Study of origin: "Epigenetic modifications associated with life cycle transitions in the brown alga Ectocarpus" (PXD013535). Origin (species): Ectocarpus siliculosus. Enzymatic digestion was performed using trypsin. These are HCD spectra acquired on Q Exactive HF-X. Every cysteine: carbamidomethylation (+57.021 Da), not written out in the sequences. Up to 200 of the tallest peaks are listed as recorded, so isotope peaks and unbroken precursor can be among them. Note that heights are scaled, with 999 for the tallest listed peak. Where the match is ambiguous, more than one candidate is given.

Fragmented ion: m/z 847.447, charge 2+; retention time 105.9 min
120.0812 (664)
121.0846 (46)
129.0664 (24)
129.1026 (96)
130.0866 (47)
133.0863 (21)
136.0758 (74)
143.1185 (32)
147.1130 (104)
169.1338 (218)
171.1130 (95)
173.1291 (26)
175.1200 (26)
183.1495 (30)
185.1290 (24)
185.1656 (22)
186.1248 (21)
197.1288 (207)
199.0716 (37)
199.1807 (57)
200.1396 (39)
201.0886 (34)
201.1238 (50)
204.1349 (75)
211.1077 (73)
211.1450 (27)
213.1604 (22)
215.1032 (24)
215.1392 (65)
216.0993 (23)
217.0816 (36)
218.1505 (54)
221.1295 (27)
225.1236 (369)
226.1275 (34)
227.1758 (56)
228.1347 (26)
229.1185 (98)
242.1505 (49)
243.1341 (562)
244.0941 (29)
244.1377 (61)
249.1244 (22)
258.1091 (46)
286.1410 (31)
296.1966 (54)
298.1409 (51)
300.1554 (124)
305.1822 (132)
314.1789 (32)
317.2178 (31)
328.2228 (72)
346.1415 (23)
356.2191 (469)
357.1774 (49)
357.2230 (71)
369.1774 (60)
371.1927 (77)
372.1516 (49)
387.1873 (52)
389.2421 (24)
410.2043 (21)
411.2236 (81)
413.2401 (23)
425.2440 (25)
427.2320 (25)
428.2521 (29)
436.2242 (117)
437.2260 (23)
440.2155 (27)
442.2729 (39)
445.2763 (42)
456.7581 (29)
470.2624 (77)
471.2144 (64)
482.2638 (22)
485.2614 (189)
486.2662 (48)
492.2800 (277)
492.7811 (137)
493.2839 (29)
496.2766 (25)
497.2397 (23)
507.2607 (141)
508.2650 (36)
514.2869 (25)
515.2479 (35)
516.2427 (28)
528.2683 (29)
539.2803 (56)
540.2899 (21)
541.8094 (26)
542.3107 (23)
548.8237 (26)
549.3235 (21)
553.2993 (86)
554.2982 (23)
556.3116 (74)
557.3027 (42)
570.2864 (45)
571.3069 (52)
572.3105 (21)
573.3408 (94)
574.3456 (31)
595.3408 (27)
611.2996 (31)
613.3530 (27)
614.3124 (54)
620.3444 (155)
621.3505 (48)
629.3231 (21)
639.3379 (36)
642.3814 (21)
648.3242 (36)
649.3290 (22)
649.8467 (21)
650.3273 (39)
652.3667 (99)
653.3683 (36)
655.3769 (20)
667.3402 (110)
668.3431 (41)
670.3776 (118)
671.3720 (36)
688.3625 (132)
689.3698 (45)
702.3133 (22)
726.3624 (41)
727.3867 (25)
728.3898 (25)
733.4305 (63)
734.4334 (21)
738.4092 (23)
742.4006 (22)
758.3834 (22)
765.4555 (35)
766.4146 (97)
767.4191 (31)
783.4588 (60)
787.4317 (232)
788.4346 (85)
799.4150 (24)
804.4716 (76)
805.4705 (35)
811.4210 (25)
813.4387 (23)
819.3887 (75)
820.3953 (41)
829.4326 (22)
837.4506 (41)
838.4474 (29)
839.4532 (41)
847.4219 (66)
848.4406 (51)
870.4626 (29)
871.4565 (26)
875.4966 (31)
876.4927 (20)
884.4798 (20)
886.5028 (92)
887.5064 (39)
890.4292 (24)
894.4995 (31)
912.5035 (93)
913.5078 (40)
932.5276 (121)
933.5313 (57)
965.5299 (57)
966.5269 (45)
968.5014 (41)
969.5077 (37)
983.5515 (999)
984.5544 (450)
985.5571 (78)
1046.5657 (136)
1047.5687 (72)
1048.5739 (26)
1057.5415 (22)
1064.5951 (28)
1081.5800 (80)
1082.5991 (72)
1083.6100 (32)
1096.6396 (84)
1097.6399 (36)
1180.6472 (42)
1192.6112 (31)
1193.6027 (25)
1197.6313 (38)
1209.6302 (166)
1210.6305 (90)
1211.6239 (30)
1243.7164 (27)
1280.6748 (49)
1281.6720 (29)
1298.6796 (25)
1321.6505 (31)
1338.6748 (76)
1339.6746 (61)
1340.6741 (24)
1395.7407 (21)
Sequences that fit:
1. (+42.01)-SILEYNGAAILAMTGK | 0.99
PTMs: acetylation on the N-terminus; Monoisotopic mass: 1692.8757 Da; Intensity explained: 34%; Bond coverage: 14 of 15; Source protein: Proteasome subunit beta (Esi_0339_0017, D7FY33); Residues: 2-17; Precursor neutral mass: 1692.879 Da
Labelled peaks:
- 129.10: y1-H2O
- 130.09: y1-NH3
- 136.08: immonium Y
- 147.11: y1
- 186.12: y2-H2O
- 204.13: y2
- 215.14: a2
- 225.12: b2-H2O
- 226.13: b2-H2O isotope
- 243.13: b2
- 244.14: b2 isotope
- 305.18: y3
- 328.22: a3
- 356.22: b3
- 357.22: b3 isotope
- 436.22: y4
- 437.23: y4 isotope
- 485.26: b4
- 486.27: b4 isotope
- 507.26: y5
- 508.27: y5 isotope
- 620.34: y6
- 621.35: y6 isotope
- 648.32: b5
- 649.33: b5 isotope
- 733.43: y7
- 734.43: y7 isotope
- 787.43: y8-NH3
- 788.43: y8-NH3 isotope
- 804.47: y8
- 805.47: y8 isotope
- 819.39: b7
- 820.40: b7 isotope
- 875.50: y9
- 876.49: y9 isotope
- 890.43: b8
- 932.53: y10
- 933.53: y10 isotope
- 1046.57: y11
- 1047.57: y11 isotope
- 1048.57: y11 2nd isotope
- 1192.61: y12-NH3
- 1209.63: y12
- 1210.63: y12 isotope
- 1211.62: y12 2nd isotope
- 1321.65: y13-NH3
- 1338.67: y13
- 1339.67: y13 isotope
- 1340.67: y13 2nd isotope
Further peaks fit a co-eluting peptide: LGAEVTVLEALDKFLPAADEQIAK (3+), giving b2 171.11, y2 218.15, b3 242.15, b4 371.19, b5 470.26, b6 571.31, b7 670.38, b8 783.46, b9 912.50